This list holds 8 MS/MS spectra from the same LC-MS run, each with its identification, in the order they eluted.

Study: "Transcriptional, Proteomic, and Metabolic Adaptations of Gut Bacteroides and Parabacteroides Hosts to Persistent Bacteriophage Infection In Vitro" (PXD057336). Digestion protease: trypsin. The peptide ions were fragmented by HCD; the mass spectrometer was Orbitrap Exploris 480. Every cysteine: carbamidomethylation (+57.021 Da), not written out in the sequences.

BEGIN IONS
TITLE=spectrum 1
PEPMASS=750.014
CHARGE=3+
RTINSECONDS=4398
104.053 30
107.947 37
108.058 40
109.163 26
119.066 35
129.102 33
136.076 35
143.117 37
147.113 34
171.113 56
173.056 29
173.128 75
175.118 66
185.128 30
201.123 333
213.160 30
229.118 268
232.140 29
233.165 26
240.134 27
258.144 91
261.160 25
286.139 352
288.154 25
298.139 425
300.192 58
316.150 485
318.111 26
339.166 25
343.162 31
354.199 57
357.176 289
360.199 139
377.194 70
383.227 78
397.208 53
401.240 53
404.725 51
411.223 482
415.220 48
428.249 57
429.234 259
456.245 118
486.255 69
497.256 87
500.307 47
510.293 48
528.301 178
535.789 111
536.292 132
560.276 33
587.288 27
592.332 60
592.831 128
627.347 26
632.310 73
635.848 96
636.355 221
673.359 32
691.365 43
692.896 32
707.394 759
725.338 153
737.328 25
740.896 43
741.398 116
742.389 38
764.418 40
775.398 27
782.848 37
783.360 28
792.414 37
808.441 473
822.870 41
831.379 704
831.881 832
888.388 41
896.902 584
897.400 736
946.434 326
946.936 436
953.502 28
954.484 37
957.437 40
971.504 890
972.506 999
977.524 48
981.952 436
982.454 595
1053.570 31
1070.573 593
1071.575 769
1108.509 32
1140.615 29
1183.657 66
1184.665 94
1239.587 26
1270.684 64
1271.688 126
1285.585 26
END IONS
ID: DGIAVMPDADRGAELTGSDMAR
Estimated probability: 0.99
Mods: none
Elemental formula: C90H150N28O35S2
Bonds covered: 11 of 21
Precursor neutral mass: 2247.020 Da
Assignments: [(831.881, "y16^2+ iso1"), (897.400, "y17^2+ iso1"), (831.379, "y16^2+"), (982.454, "y19^2+ iso1"), (896.902, "y17^2+"), (946.936, "y18^2+ iso1"), (981.952, "y19^2+"), (286.139, "b3"), (946.434, "y18^2+"), (357.176, "b4"), (725.338, "y14^2+"), (456.245, "b5"), (258.144, "a3"), (632.310, "y12^2+"), (377.194, "y3"), (175.118, "y1"), (428.249, "a5"), (415.220, "AELT internal"), (888.388, "y17-NH3^2+"), (822.870, "y16-NH3^2+"), (782.848, "y15^2+"), (104.053, "immonium M"), (173.056, "b2"), (587.288, "b6"), (318.111, "DMA internal"), (737.328, "y7"), (339.166, "b4-H2O")]
Looks chimeric with: DLSIVYTPLHGAGR [z=2] - b2 229.118, y2 232.140, b3 316.150, y4 360.199, b4 429.234, y5 497.256, b5 528.301, b6 691.365, y7 707.394, b7 792.414, y8 808.441, y9 971.504, y10 1070.573, y11 1183.657, y12 1270.684

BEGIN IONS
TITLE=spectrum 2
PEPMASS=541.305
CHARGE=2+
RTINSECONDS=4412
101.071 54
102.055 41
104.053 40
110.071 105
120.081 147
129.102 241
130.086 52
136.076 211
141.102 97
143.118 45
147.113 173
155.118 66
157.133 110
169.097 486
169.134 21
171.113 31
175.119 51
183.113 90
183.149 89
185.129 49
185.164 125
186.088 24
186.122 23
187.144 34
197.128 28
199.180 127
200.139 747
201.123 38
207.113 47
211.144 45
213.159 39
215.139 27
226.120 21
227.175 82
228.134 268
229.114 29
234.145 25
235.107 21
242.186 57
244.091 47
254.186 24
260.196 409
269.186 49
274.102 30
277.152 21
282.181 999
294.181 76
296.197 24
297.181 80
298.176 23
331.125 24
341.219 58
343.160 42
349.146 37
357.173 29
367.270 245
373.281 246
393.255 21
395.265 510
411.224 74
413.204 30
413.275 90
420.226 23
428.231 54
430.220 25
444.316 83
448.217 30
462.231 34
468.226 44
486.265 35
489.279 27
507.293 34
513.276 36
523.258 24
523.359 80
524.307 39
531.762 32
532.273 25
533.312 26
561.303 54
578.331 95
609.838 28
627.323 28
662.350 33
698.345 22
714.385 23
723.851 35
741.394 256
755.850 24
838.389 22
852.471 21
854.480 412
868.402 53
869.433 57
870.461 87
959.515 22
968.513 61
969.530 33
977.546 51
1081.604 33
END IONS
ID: NILYANVFK
Estimated probability: 0.99
Mods: none
Elemental formula: C52H80N12O13
Bonds covered: 6 of 8
Precursor neutral mass: 1080.595 Da
Assignments: [(200.139, "a2"), (854.480, "y7"), (228.134, "b2"), (741.394, "y6"), (129.102, "y1-H2O"), (136.076, "immonium Y"), (147.113, "y1"), (120.081, "immonium F"), (578.331, "y5"), (294.181, "y2"), (341.219, "b3"), (561.303, "y5-NH3"), (130.086, "y1-NH3"), (507.293, "y4"), (1081.604, "prec"), (448.217, "YANV internal"), (489.279, "y4-H2O"), (277.152, "y2-NH3")]

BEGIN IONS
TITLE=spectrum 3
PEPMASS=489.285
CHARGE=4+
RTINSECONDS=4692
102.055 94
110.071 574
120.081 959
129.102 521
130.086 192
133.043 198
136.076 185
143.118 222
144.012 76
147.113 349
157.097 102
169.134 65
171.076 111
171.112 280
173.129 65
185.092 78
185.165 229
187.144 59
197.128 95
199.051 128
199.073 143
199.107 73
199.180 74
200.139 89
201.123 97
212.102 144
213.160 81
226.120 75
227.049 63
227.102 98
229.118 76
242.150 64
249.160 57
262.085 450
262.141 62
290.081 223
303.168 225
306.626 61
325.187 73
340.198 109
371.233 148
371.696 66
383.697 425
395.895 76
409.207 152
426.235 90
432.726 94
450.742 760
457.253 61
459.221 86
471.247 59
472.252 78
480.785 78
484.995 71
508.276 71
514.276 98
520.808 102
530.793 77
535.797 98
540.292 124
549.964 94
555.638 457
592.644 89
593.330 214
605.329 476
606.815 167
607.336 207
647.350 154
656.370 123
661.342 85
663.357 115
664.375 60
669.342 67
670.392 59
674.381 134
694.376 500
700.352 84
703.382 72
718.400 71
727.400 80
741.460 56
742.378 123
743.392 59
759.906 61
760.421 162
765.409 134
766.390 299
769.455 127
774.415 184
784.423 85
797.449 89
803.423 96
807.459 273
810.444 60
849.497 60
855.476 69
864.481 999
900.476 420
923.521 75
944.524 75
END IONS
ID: VGIRETLPSAGIISYLHK
Estimated probability: 0.90
Mods: none
Elemental formula: C89H148N24O25
Bonds covered: 6 of 17
Precursor neutral mass: 1953.111 Da
Assignments: [(110.071, "immonium H"), (129.102, "a2"), (147.113, "y1"), (593.330, "y11^2+"), (130.086, "y1-NH3"), (136.076, "immonium Y"), (760.421, "y6"), (647.350, "y5"), (769.455, "b7"), (656.370, "b6"), (157.097, "b2"), (535.797, "y10-H2O^2+"), (102.055, "immonium E"), (395.895, "y11^3+"), (457.253, "y8-NH3^2+"), (741.460, "a7")]
Looks chimeric with: CEPNKLDELLHPVFDK [z=4] - y2 262.141, b2 290.081, y3 409.207, y4 508.276, y5 605.329, y7 855.476

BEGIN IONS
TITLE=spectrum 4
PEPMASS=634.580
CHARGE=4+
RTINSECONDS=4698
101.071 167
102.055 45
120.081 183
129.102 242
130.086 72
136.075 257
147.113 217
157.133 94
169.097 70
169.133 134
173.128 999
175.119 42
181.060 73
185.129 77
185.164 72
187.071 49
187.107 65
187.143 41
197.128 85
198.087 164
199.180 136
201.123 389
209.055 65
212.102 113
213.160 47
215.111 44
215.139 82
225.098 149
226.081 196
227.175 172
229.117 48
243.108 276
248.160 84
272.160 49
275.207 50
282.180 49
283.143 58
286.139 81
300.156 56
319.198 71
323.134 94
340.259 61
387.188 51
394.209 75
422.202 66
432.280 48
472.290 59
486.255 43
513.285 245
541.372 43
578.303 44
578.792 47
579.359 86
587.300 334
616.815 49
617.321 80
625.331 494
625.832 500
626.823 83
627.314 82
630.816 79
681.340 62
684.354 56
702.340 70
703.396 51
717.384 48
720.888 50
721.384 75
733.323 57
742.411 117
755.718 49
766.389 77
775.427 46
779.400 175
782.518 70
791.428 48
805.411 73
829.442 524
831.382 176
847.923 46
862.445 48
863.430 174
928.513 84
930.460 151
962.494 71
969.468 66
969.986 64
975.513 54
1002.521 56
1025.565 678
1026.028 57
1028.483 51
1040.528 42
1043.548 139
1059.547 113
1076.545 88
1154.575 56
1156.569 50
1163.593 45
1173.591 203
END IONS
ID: SLADVINKYGITSPNVCEEAVKK
Estimated probability: 0.99
Mods: only the fixed ones
Elemental formula: C110H183N29O37S
Bonds covered: 15 of 22
Precursor neutral mass: 2534.291 Da
Assignments: [(173.128, "a2"), (201.123, "b2"), (587.300, "y10^2+"), (136.075, "immonium Y"), (129.102, "y1-H2O"), (147.113, "y1"), (1173.591, "y10"), (863.430, "y7"), (1043.548, "b10-H2O"), (1076.545, "y9"), (286.139, "ADV internal"), (630.816, "y11^2+"), (766.389, "y14^2+"), (721.384, "b14-H2O^2+"), (130.086, "y1-NH3"), (962.494, "y8"), (681.340, "y12^2+"), (300.156, "LAD internal"), (387.188, "b4"), (703.396, "y6"), (1156.569, "y10-NH3"), (275.207, "y2"), (272.160, "b3"), (578.792, "y10-NH3^2+"), (847.923, "y15^2+"), (102.055, "immonium E"), (486.255, "b5")]
Looks chimeric with: QNPVSYFLATK [z=2] - b2 243.108, y2 248.160, y3 319.198, y4 432.280, y6 742.411, y7 829.442, y8 928.513, y9 1025.565

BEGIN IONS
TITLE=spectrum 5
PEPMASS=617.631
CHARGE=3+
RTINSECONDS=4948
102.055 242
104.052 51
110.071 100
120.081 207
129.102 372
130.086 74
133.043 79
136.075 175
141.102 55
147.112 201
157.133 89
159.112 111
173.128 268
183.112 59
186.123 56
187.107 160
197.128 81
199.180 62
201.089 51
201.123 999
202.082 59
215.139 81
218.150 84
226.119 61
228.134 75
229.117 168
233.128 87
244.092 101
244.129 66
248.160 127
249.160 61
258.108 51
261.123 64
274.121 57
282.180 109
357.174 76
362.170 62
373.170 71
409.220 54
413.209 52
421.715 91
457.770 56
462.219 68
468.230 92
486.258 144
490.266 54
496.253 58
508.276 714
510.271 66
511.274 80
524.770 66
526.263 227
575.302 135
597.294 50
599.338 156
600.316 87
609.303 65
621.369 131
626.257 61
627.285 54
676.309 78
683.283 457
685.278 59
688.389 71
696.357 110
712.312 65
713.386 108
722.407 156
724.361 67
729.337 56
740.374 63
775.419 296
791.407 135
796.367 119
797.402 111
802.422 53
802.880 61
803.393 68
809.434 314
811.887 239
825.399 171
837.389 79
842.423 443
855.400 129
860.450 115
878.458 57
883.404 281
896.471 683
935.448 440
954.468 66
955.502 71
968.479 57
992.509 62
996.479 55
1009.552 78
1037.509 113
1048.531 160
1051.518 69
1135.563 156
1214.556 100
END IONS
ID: DISLAHSMISLGSCTMK
Estimated probability: 0.99
Mods: only the fixed ones
Elemental formula: C76H131N21O26S3
Bonds covered: 10 of 16
Precursor neutral mass: 1849.871 Da
Assignments: [(201.123, "a2"), (683.283, "y6"), (129.102, "y1-H2O"), (883.404, "y8"), (811.887, "y15^2+"), (147.112, "y1"), (229.117, "b2"), (855.400, "b8"), (796.367, "y7"), (1037.509, "b10-H2O"), (110.071, "immonium H"), (1214.556, "y11"), (133.043, "immonium C(cam)"), (837.389, "b8-H2O"), (676.309, "y12^2+"), (130.086, "y1-NH3"), (724.361, "b7"), (261.123, "y2-NH3"), (362.170, "y3-NH3"), (626.257, "y5"), (802.880, "y15-H2O^2+"), (968.479, "b9"), (996.479, "y9"), (409.220, "SLAH internal"), (104.052, "immonium M")]
Looks chimeric with: DKEILNELSSTLPYTK [z=3] - b2 244.129, y2 248.160, b3 373.170, b4 486.258, y4 508.276, b5 599.338, y6 722.407, y7 809.434, b7 842.423, y8 896.471, b8 955.502, y9 1009.552

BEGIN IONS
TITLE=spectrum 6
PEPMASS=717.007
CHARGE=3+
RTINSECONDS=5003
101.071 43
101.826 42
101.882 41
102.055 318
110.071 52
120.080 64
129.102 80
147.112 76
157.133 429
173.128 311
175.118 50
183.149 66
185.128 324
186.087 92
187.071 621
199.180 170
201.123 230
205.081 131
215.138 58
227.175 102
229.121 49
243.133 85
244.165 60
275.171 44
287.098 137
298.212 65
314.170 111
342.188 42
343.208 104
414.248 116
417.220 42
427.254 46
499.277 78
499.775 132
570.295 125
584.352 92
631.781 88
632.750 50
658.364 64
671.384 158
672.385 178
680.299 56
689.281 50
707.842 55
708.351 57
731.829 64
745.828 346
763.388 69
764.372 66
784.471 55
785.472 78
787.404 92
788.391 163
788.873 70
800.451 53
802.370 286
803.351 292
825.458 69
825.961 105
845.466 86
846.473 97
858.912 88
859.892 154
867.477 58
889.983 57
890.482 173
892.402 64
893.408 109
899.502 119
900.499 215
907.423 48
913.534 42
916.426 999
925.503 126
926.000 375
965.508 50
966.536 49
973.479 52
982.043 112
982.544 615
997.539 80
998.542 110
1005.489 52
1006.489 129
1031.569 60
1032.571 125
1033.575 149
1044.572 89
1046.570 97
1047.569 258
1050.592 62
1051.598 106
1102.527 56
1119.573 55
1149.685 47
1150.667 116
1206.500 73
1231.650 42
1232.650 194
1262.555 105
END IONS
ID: ILNDAVHSDHCPMLLDIEG
Estimated probability: 0.99
Mods: only the fixed ones
Elemental formula: C91H145N25O31S2
Bonds covered: 8 of 18
Precursor neutral mass: 2147.999 Da
Assignments: [(916.426, "b16^2+"), (187.071, "y2-H2O"), (745.828, "b13^2+"), (102.055, "immonium E"), (802.370, "b14^2+"), (199.180, "a2"), (205.081, "y2"), (570.295, "PMLLD internal"), (1262.555, "b11"), (227.175, "b2"), (631.781, "b11^2+"), (858.912, "b15^2+"), (1102.527, "b10"), (110.071, "immonium H"), (907.423, "b16-H2O^2+")]
Looks chimeric with: AILAEIRPADVPLEQLNQR [z=3] - y1 175.118, b2 185.128, b3 298.212, y3 417.220, y5 658.364, y6 787.404, y8 997.539, b10 1050.592

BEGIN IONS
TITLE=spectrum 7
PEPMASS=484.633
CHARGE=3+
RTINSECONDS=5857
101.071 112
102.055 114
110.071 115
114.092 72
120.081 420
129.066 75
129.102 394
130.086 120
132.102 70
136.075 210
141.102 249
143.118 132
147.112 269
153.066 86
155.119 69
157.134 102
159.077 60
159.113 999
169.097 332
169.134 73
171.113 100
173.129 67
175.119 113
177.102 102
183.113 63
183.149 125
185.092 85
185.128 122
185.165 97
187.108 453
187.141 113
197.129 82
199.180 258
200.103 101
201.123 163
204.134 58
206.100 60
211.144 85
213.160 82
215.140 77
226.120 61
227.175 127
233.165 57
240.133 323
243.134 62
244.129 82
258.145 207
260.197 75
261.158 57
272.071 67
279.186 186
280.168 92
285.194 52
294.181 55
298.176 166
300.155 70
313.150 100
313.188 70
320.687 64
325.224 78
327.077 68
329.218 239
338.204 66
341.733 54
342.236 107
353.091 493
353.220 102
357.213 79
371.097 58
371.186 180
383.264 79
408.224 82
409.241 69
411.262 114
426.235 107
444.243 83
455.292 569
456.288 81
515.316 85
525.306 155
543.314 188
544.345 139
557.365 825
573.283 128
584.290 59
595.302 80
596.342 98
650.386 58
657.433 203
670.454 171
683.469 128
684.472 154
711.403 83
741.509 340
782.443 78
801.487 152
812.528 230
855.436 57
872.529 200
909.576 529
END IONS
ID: SVLSGVPAALPSLIK
Estimated probability: 0.99
Mods: none
Elemental formula: C67H118N16O19
Bonds covered: 10 of 14
Precursor neutral mass: 1450.877 Da
Assignments: [(159.113, "a2"), (557.365, "y5"), (455.292, "y9^2+"), (909.576, "y9"), (187.108, "b2"), (129.102, "y1-H2O"), (169.097, "b2-H2O"), (240.133, "PAA internal"), (147.112, "y1"), (812.528, "y8"), (258.145, "LSG internal"), (543.314, "b6"), (279.186, "y5^2+"), (670.454, "y6"), (298.176, "LPS internal"), (525.306, "b6-H2O"), (130.086, "y1-NH3"), (411.262, "LPSL internal"), (187.141, "y3^2+"), (426.235, "b5-H2O"), (353.220, "PAAL internal"), (280.168, "LPS-H2O internal"), (515.316, "a6"), (444.243, "b5"), (711.403, "b8"), (244.129, "SGV internal"), (357.213, "VLSG internal"), (782.443, "b9"), (260.197, "y2"), (226.120, "SGV-H2O internal")]

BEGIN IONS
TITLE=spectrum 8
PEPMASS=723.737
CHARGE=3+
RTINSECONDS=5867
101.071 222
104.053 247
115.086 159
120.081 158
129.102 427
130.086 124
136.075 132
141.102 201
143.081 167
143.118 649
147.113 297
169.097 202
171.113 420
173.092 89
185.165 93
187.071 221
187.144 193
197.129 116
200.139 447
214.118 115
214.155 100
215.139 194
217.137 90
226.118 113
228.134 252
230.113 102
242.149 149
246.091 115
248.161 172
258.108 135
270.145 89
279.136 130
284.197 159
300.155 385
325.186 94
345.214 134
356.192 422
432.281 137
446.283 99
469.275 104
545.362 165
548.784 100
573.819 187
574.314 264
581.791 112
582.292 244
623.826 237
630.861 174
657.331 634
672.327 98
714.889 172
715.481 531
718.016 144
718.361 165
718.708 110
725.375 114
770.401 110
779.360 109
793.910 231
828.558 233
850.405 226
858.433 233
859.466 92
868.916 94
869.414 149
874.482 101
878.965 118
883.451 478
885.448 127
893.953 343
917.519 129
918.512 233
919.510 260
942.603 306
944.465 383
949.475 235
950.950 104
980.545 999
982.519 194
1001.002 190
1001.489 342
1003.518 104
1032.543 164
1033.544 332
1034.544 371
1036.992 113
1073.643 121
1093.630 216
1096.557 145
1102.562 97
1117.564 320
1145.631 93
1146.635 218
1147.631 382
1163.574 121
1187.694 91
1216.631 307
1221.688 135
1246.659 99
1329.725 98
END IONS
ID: AASIKDAPEVNMNLGLIALTK
Estimated probability: 0.99
Mods: none
Elemental formula: C95H165N25O30S
Bonds covered: 11 of 20
Precursor neutral mass: 2168.189 Da
Assignments: [(883.451, "b9"), (129.102, "y1-H2O"), (942.603, "y9"), (147.113, "y1"), (104.053, "immonium M"), (828.558, "y8"), (982.519, "b10"), (248.161, "y2"), (143.081, "b2"), (545.362, "y5"), (115.086, "a2"), (1096.557, "b11"), (432.281, "y4"), (130.086, "y1-NH3"), (1073.643, "y10"), (230.113, "b3"), (548.784, "b11^2+"), (325.186, "b4-H2O")]
Looks chimeric with: GILTAEGAEIVNEENWGLKK [z=3] - b2 171.113, b3 284.197, y7 874.482, y8 1003.518, y9 1117.564, y10 1216.631